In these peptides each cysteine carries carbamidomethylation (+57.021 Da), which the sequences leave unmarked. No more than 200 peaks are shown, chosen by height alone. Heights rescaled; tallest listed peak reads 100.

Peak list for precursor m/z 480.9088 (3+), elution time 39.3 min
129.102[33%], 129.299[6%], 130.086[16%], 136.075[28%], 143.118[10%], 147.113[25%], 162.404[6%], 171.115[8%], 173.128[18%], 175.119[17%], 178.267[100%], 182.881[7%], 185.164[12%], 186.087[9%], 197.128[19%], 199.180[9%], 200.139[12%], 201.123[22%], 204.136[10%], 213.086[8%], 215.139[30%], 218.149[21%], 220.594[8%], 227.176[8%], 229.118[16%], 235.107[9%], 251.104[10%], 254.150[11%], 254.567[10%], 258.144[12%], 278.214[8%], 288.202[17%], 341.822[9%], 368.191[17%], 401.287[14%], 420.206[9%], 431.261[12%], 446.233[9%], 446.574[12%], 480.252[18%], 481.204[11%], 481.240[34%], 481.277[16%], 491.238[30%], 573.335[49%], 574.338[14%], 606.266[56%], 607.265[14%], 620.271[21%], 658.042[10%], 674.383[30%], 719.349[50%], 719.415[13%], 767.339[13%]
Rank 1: KTTCEFTGDILR (prob. 99%)
Elemental formula: C61H101N17O21S | Calculated mass: 1439.7079 Da | Source protein: Vacuolar proton pump subunit B (ATP6V1B1, A0A096N0R0) | Observed mass: 1439.705 Da
Marked peaks: 573.335 (y5+), 674.383 (y6+), 620.271 (b5+), 175.119 (y1+), 288.202 (y2+), 401.287 (y3+), 574.338 (y5+ isotope), 767.339 (b6+)

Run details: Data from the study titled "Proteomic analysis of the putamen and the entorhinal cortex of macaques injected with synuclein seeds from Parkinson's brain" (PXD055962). Sample details: organism: Papio (baboon). Digestion: trypsin. The instrument in this experiment was Orbitrap Fusion Lumos; ions were fragmented by HCD.